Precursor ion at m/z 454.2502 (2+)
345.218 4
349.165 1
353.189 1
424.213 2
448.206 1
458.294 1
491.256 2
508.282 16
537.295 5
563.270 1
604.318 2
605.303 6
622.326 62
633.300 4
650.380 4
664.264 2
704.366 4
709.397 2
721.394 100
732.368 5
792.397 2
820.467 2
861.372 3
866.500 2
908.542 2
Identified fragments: y3 345.218 | y4-17 491.256 | y4 508.282 | b5 563.270 | y5-17 605.303 | y5 622.326 | y6-17 704.366 | y6 721.394 | y7 820.467
Call: SVVNYAVR
Probability: 0.99
Mods: none; Explained intensity: 83%; Bonds covered: 5 of 7; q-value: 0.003; Source protein: Carbonic anhydrase (PDIGIT_LOCUS6564, A0A9W4UEG3); Residues: 171-178; Taxon: Periconia digitata; Order not fixed by the main ion series: A6-R8

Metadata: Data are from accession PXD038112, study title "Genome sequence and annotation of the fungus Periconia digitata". Material from Periconia digitata was analysed. The sample: strain: Y3 (CNCM I-4278); material: mycelium. The digesting enzyme was trypsin. Spectra from timsTOF Pro.